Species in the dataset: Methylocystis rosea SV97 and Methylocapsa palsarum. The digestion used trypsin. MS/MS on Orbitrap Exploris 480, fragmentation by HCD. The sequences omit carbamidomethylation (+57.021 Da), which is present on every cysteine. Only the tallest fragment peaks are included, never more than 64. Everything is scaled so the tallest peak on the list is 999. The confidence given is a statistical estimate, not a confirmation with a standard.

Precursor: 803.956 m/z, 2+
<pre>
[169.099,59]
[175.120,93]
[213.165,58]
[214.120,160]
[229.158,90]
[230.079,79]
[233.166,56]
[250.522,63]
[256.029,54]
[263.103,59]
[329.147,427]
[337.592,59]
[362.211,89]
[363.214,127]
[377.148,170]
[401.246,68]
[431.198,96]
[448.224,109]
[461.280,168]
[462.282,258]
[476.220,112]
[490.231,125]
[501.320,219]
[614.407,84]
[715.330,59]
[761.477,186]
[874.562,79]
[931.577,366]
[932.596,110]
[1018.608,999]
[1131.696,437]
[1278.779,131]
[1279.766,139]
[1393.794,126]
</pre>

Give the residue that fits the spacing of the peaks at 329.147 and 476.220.
The residue matching the gap of 147.073 is phenylalanine (F), residue mass 147.068.

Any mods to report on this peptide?
Nope.

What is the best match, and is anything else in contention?
VNDFLSGLFLGVGIR
Match probability: 99%

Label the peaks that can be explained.
- 1018.608: y10
- 1131.696: y11
- 329.147: b3
- 931.577: y9
- 501.320: y5
- 761.477: y7
- 377.148: int(NDF)
- 214.120: b2
- 1278.779: y12
- 1393.794: y13
- 490.231: int(NDFL)
- 476.220: b4
- 448.224: a4
- 175.120: y1
- 614.407: y6
- 874.562: y8
- 230.079: int(ND)
- 263.103: int(DF)

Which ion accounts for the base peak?
That peak, m/z 1018.608, is y10: the last 10 residues (SGLFLGVGIR), charge 1+.

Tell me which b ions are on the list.
b2, b3 and b4.

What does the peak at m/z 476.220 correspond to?
m/z 476.220 is identified as b4, representing the first 4 residues (VNDF), charge 1+.